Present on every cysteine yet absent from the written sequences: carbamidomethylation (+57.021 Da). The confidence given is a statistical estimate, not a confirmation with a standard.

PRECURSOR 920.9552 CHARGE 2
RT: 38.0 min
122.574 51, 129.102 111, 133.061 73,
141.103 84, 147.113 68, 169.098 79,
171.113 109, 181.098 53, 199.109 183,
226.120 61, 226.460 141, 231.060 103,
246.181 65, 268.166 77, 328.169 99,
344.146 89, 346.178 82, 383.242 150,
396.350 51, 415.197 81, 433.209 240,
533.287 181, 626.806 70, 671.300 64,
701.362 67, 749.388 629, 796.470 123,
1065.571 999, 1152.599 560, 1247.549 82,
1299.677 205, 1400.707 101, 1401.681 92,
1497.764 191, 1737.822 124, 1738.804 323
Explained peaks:
mz,ion
1065.57,y10
749.39,y14^2+
1152.60,y11
433.21,PTFS internal
1299.68,y12
1497.76,y14
199.11,PT internal
533.29,y10^2+
383.24,y3
796.47,y7
129.10,y1-18
171.11,PT-28 internal
231.06,b2
1400.71,y13
344.15,b3
346.18,PTF internal
147.11,y1
246.18,y2
671.30,b6-18
181.10,PT-18 internal
Proposed sequence: DDIPTFSPGDTVNVHVK
Assignment confidence: 99%
Modifications: none; Bond coverage: 10 of 16; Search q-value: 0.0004; Neutral mass: 1839.896 Da

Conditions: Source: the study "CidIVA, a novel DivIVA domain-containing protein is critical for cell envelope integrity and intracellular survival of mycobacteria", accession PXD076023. The enzyme used for digestion was trypsin. Fragmentation was carried out by HCD, with orbitrap as the instrument.